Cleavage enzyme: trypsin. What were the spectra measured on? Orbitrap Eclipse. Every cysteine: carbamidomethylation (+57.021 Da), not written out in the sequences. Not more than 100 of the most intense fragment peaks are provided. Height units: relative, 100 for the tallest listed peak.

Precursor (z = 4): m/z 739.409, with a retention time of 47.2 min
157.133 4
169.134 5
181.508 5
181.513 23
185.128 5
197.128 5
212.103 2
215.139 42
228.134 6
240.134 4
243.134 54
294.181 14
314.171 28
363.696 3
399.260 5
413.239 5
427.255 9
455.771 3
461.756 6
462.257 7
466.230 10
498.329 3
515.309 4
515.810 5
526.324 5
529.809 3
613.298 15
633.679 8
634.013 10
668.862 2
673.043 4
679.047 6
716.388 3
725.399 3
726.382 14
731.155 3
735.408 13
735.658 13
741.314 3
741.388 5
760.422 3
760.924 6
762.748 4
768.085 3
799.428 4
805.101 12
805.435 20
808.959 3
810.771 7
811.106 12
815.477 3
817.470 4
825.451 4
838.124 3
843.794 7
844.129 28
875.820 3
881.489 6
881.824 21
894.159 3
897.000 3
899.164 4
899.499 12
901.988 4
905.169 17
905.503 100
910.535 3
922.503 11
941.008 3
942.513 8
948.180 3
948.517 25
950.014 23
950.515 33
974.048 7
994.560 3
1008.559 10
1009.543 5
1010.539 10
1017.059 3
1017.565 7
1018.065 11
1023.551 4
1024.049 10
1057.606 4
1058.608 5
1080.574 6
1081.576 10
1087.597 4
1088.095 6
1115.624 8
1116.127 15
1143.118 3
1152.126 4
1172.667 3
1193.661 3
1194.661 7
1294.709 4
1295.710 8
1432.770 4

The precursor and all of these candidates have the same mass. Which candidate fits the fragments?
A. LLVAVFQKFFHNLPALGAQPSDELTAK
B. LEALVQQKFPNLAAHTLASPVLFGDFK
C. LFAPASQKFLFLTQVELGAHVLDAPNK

Pick B, LEALVQQKFPNLAAHTLASPVLFGDFK.

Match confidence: near certain
Marked peaks:
| m/z | ion |
|---|---|
| 215.139 | a2+ |
| 243.134 | b2+ |
| 294.181 | y2+ |
| 314.171 | b3+ |
| 363.696 | y6++ |
| 399.260 | a4+ |
| 413.239 | EALV internal |
| 427.255 | b4+ |
| 455.771 | b8++ |
| 461.756 | y8++ |
| 462.257 | y8++ 13C |
| 466.230 | y4+ |
| 498.329 | a5+ |
| 526.324 | b5+ |
| 613.298 | y5+ |
| 716.388 | y13++ |
| 726.382 | y6+ |
| 825.451 | y7+ |
| 881.489 | b16++ |
| 910.535 | b8+ |
| 922.503 | y8+ |
| 941.008 | y18-NH3++ |
| 1008.559 | b19-NH3++ |
| 1009.543 | y9+ |
| 1017.059 | b19++ |
| 1057.606 | b9+ |
| 1080.574 | y10+ |
| 1193.661 | y11+ |
| 1294.709 | y12+ |